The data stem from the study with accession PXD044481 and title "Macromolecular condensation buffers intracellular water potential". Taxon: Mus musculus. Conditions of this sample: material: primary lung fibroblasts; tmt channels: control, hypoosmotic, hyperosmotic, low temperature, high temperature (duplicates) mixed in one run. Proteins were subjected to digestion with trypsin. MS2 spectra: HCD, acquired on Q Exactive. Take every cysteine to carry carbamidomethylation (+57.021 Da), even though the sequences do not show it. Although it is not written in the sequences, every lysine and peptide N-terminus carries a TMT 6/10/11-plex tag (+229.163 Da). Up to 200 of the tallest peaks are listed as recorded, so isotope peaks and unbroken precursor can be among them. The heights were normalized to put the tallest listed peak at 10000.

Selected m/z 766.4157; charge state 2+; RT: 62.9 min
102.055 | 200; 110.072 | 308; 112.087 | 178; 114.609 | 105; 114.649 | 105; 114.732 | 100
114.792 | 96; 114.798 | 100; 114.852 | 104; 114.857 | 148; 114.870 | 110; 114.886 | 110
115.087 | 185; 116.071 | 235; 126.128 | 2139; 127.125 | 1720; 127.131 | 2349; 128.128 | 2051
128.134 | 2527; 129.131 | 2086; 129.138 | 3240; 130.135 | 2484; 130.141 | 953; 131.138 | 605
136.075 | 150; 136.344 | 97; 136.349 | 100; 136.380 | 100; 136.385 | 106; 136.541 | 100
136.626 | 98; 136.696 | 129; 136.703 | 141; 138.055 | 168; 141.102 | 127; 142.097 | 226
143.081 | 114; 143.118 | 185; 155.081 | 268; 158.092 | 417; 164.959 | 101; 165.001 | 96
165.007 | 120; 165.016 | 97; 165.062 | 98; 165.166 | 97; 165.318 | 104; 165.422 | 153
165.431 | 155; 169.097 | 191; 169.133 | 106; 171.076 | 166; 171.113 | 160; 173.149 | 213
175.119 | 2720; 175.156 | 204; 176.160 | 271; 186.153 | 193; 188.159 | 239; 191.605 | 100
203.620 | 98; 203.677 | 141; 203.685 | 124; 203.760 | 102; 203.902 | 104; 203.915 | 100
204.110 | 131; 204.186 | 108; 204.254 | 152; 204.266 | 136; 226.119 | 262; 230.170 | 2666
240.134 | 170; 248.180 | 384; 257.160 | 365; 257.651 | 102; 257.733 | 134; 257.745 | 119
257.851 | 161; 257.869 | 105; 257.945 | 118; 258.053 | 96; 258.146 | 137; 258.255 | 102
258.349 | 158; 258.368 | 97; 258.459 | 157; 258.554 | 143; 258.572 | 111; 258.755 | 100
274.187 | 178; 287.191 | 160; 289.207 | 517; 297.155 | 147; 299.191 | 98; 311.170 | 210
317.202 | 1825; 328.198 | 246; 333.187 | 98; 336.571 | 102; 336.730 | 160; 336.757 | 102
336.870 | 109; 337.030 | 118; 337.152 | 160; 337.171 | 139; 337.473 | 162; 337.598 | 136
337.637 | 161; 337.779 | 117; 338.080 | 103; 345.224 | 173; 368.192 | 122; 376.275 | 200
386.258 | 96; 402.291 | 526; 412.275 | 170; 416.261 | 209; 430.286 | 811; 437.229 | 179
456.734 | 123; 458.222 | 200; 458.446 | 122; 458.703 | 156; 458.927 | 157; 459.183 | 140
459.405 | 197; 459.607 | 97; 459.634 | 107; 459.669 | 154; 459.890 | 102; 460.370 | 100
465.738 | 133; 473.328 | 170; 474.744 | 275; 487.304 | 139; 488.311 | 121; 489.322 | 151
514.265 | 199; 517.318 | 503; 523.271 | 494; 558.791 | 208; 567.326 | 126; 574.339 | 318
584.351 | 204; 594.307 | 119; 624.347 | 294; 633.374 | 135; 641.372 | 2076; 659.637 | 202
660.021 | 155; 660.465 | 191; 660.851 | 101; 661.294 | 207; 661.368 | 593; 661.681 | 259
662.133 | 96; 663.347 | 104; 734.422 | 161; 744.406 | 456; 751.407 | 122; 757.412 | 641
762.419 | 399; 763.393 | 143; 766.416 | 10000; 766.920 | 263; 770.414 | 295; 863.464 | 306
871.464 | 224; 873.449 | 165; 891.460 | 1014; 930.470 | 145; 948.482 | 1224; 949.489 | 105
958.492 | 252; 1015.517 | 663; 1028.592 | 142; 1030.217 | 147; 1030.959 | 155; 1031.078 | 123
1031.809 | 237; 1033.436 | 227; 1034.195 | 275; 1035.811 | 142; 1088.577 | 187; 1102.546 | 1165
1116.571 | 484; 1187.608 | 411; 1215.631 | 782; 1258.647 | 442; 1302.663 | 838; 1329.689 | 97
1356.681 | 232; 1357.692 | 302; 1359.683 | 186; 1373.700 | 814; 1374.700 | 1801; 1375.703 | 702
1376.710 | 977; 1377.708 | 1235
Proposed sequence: SLSGSTEGPAAAVR - 99%
Chemical formula: C61[13C]4H111N18[15N]O23
Calculated mass: 1530.8205 Da
Mass error: -2.4 ppm
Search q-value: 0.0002
Source protein: MKIAA4127 protein (Bltp3a, Q570Z6)
Protein's organism: Mus musculus
Measured neutral mass: 1530.817 Da
Residues whose order the peaks leave open: P9-A10
Annotation:
p++ 766.42
reporter ion 129.14
y1 175.12
cleaved tag 230.17
reporter ion 128.13
reporter ion 130.14
reporter ion 127.13
reporter ion 126.13
reporter ion 129.13
y7 641.37
reporter ion 128.13
b1 317.20
reporter ion 127.13
b8 948.48
y12 1102.55
b7 891.46
reporter ion 130.14
b2 430.29
y13 1215.63
y11 1015.52
p-H2O++ 757.41
reporter ion 131.14
b5 661.37
a2 402.29
a1 289.21
b3 517.32
b10 1116.57
b6-H2O 744.41
b12 1258.65
y1-NH3 158.09
b11 1187.61
b6 762.42
y2-NH3 257.16
b4 574.34
a7 863.46
y8 770.41
y7-NH3 624.35
int. GP 155.08
p++ M+1 766.92
int. GPA 226.12
y10 958.49
y3-NH3 328.20
y9 871.46
int. PAAA 311.17
y4 416.26
y6 584.35
E immonium 102.06
int. PA 169.10
a10 1088.58
int. AA-CO 115.09
int. AV-CO 143.12
R-NH3 immonium 112.09
y2 274.19
y3 345.22
int. PAA 240.13
b2-H2O 412.28
b7-H2O 873.45
a6 734.42
int. AV 171.11
a3 489.32
int. GPAA 297.16
b8-H2O 930.47
int. LSG 258.15
a5 633.37
int. PA-CO 141.10
y6-NH3 567.33
int. AA 143.08
b8 M+1 949.49